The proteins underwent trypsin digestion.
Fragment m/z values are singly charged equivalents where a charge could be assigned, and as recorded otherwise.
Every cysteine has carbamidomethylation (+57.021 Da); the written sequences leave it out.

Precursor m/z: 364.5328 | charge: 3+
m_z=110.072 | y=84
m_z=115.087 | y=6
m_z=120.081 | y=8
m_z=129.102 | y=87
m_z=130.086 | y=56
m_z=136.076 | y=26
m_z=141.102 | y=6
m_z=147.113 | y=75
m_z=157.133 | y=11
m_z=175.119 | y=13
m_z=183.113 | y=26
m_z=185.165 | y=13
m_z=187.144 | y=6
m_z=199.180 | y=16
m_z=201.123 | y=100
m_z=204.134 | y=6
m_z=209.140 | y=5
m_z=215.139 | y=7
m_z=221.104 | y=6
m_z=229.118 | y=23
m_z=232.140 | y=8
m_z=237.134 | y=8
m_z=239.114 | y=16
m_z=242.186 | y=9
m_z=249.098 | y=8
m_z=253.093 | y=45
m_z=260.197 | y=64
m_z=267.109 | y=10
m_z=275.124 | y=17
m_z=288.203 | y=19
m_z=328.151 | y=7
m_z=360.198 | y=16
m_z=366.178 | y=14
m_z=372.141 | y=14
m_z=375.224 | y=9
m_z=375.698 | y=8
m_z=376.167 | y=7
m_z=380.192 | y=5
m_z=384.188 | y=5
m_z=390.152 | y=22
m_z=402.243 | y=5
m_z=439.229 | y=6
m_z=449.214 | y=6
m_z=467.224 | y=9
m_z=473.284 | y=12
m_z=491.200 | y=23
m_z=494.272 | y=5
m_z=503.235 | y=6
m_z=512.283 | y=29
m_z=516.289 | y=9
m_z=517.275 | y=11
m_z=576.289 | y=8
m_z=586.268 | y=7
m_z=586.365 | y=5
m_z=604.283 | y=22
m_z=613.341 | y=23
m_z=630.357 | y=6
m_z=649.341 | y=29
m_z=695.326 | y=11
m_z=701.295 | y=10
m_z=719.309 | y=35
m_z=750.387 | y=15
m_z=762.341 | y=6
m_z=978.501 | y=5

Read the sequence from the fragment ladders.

Charge 3+ and m/z 364.5328 put the neutral mass of the precursor at 1090.577 Da.

Reading from the C-terminal end, the y series starts at water plus a proton (19.018):
y1 147.113: +128.095 = K
y2 260.197: +113.084 = L/I
y3 375.224: +115.027 = D
y4 512.283: +137.059 = H
y5 649.341: +137.058 = H
y6 750.387: +101.046 = T
y8 978.501: +228.114 = a gap consistent with D + L/I, or E + V
The gap from the last y ion to the whole peptide (MH+) is 113.08, which corresponds to L/I

Combined: L<228.114>THHDLK. These steps give only the mass of each gap. Leu and Ile weigh the same, so both are written L.

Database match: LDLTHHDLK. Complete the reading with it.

228.114: DL, 228.111 by calculation
Calculated mass 1090.577 Da; observed 1090.577 Da.

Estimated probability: 0.99
Peaks accounted for: y(1) +K (147.113) | y(2) +L (260.197) | y(3) +D (375.224) | y(4) +H (512.283) | y(5) +H (649.341) | y(6) +T (750.387) | y(6)^2 (375.698) | y(8) +DL (978.501) | b(2) +LD (229.118) | y(1)-H2O (129.102) | y(1)-NH3 (130.086) | y(2)-H2O (242.186) | y(4)-H2O (494.272) | a(2) (201.123) | internal LT-CO (187.144) | internal LT (215.139) | internal TH-H2O (221.104) | internal TH (239.114) | internal HD (253.093) | internal HH (275.124) | internal HDL (366.178) | internal HHD (390.152) | internal DLTH (467.224) | internal THHD (491.200) | internal HHDL (503.235) | imm. H (110.072)